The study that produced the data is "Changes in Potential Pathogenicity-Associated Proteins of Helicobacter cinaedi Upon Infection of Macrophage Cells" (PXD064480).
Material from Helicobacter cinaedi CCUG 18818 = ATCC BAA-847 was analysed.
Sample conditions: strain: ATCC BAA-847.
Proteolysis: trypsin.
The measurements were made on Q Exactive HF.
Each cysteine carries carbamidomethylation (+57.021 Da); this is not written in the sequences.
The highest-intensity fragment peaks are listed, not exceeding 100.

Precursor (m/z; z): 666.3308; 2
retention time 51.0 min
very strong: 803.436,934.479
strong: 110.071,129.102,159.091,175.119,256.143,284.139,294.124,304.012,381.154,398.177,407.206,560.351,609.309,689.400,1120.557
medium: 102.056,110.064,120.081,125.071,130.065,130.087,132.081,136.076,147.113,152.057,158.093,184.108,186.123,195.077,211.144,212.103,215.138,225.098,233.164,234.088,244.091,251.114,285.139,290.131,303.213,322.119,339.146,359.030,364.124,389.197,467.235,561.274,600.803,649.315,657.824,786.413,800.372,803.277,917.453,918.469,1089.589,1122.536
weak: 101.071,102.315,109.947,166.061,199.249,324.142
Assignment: NPWMNEGSIKR
Confidence: 99%
Modified residues: none | Mass error: +1.4 ppm | Share of listed intensity explained: 59% | Bond coverage: 8 of 10 | From protein: Translation initiation factor IF-2 (infB, A0AAI8MKP0) | Precursor neutral mass: 1330.647 Da | Order taken from the database: G7-I9
Peaks accounted for: y1 at 175.119, y2 at 303.213, y5 at 560.351, y6 at 689.400, y7 at 803.436, y8 at 934.479, y9 at 1120.557, y10++ at 609.309, b2 at 212.103, b3 at 398.177, y1-NH3 at 158.093, y7-NH3 at 786.413, y8-NH3 at 917.453, b2-NH3 at 195.077, b3-NH3 at 381.154, a2 at 184.108, int(NE) at 244.091, int(PW-CO) at 256.143, int(PW) at 284.139, immonium E at 102.056, immonium W at 159.091